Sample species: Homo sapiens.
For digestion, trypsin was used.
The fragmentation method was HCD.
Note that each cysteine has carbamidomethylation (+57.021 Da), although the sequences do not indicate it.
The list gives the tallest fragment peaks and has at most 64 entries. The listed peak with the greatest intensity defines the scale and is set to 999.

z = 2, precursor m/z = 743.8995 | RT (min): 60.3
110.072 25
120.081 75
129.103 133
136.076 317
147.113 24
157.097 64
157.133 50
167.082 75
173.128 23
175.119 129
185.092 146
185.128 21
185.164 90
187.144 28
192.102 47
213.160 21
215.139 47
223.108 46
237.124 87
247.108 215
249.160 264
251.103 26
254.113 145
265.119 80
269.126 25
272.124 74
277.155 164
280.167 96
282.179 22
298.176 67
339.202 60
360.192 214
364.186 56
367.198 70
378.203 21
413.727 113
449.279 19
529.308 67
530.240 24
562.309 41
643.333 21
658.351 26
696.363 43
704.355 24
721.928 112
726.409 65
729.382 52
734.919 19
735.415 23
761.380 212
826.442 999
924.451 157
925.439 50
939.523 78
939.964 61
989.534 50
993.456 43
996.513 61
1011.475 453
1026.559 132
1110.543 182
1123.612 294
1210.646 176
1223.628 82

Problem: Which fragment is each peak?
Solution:
ion	m/z
y1 +R	175.119
y5	529.308
y6 +E	658.351
y7 +A	729.382
y8 +P	826.442
y8++	413.727
y9 +L	939.523
y10 +S	1026.559
y11 +P	1123.612
y11++	562.309
y12 +S	1210.646
b2 +LY	277.155
b3 +S	364.186
a2	249.160
SP-CO internal	157.097
SP-H2O internal	167.082
SP internal	185.092
YS-CO internal	223.108
YS internal	251.103
SPS-H2O internal	254.113
SPS internal	272.124
PSL-H2O internal	280.167
LPA internal	282.179
PSL internal	298.176
Y immonium	136.076

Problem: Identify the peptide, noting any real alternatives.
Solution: {"LYSPSLPAESLGPR": 0.99}
Looks chimeric with: YTLVSYGTGELER (2+, m/z 744.37): b2 265.119, b3 378.203, y6 704.355, y7 761.380, y9 1011.475, y10 1110.543, y11 1223.628